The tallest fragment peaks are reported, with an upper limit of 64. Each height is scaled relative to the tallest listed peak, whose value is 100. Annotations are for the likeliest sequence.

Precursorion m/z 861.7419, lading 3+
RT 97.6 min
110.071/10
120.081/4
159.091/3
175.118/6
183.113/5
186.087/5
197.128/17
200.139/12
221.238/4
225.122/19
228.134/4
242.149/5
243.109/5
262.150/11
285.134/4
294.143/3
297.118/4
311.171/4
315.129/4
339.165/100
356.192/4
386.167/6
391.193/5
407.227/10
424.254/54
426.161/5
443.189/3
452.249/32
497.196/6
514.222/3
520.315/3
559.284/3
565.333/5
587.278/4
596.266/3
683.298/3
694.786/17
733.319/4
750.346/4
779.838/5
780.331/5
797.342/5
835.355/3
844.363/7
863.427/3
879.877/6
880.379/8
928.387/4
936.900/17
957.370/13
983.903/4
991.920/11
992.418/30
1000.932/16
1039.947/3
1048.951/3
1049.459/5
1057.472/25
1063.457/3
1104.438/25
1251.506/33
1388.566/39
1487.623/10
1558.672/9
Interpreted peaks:
m/z 339.165: b3-NH3
m/z 1388.566: y10
m/z 1251.506: y9
m/z 452.249: b4-NH3
m/z 992.418: y16-NH3++
m/z 1104.438: y8
m/z 1057.472: y17++
m/z 225.122: b2-NH3
m/z 694.786: y10++
m/z 936.900: y15++
m/z 1000.932: y16++
m/z 957.370: y7
m/z 200.139: int. LN-CO
m/z 991.920: y16-H2O++
m/z 262.150: y2
m/z 1487.623: y11
m/z 110.071: imm(H)
m/z 1558.672: y12
m/z 880.379: y14++ M+1
m/z 844.363: y13++
m/z 879.877: y14++
m/z 175.118: y1
m/z 386.167: int. NAEA
m/z 797.342: y6
m/z 391.193: y3
m/z 242.149: b2
m/z 243.109: int. QN
m/z 779.838: y12++
m/z 565.333: b5-NH3
m/z 1049.459: y17-NH3++ M+1
m/z 186.087: int. NA
m/z 928.387: y15-NH3++
m/z 228.134: int. LN
m/z 285.134: int. HF
m/z 120.081: imm(F)
m/z 297.118: int. NAE-H2O
m/z 356.192: b3
m/z 315.129: int. NAE
m/z 683.298: y5
m/z 443.189: int. QNAE
m/z 835.355: y13-H2O++
m/z 1048.951: y17-NH3++
Proposed peptide: QLNIIQNAEAVHFFC[+57.0215]NYEESR at M+1 [90%]
Calculated monoisotopic mass: 2581.2020 Da
Protein: 4-aminobutyrate aminotransferase, mitochondrial (ABAT, P80404)
Species: Homo sapiens
Neutral mass: 2582.204 Da (M+1 peak)
Residues whose order the peaks leave open: Q1-L2, Y17-E18

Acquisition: Organism of origin: Homo sapiens. Recorded for this sample: material: liver tissue; method: LC-MS/MS, Q Exactive HF. Protein digestion was performed with trypsin. Fragmentation technique: HCD.